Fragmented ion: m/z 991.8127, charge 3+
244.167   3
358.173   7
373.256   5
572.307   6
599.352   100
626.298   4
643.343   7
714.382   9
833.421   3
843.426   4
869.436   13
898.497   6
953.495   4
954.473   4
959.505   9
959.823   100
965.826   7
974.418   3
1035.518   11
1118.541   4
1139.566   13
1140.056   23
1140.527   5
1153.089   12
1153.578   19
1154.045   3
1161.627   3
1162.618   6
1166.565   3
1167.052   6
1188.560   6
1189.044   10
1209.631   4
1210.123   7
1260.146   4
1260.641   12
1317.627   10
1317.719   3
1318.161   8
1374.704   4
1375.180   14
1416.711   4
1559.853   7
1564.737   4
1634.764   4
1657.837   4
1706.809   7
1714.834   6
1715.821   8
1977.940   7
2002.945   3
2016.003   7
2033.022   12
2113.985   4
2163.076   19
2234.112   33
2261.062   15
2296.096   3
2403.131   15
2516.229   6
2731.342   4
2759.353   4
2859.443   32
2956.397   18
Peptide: KNDTLAAEQTEDLERPPS[+79.9663]AIDPEVVR
Confidence: highly likely, 85%
Modifications: phosphorylation on S18; Elemental formula: C122H202N35O49P; Error: +1.2 ppm; Explained intensity: 27%; Organism: Sordaria macrospora
Assigned peaks: 358.173 (b3) | 373.256 (y3) | 572.307 (b5) | 599.352 (y5) | 643.343 (b6) | 714.382 (b7) | 843.426 (b8) | 898.497 (y8) | 1161.627 (y11-H3PO4) | 1317.719 (y12-H3PO4) | 1559.853 (y14-H3PO4) | 1657.837 (y14) | 1714.834 (b15) | 1977.940 (b18-H3PO4) | 2002.945 (y17) | 2033.022 (y18-H3PO4) | 2113.985 (y18-NH3)

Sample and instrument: The origin of the sample is Sordaria macrospora. Experimental condition: strain: R19027 (wild type); genotype: wild type; genome: PRJNA391581; material: mycelium; time: 7 days; medium: BMM liquid medium; method: trypsin digestion, pH 8. For digestion, trypsin was used.